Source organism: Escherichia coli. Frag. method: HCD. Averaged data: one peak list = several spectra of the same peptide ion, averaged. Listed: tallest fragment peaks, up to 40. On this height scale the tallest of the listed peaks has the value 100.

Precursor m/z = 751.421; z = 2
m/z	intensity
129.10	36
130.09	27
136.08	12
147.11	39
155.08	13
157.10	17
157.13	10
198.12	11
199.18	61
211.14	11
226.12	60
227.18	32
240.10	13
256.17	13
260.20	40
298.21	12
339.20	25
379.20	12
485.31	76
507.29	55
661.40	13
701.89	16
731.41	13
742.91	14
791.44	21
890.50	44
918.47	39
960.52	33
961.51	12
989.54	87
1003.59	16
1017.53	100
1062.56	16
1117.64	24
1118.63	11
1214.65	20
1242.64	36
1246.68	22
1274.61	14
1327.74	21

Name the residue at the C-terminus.
K, lysine.

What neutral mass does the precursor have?
It comes to 1500.827 Da, via (m/z − 1.00728) × 2.

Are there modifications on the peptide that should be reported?
Yes. To report: a sodium ion in place of a proton on E4.

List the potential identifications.
VGVENLVNAVPQLK, carrying a sodium ion in place of a proton (+21.982 Da) at an undetermined site
Certainty: almost certain, 99%
Lower-ranked matches: none found

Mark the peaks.
147.11: y1 +K
260.20: y2 +L
485.31: y4 +PQ
1246.68: y11
701.89: y13^2+ +GV
157.10: b2 +VG
256.17: b3 +V
918.47: b9
1017.53: b10 +V
1242.64: b12 +PQ
130.09: y1-NH3
1327.74: y12-H2O
129.10: a2
989.54: a10
1214.65: a12
742.91: parent-NH3^2+
198.12: int PQ-CO
226.12: int PQ
339.20: int PQL

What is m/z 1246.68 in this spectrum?
That peak, m/z 1246.68, is y11: the last 11 residues (ENLVNAVPQLK), charge 1+.

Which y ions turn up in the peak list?
y1, y2, y4, y11 and y13.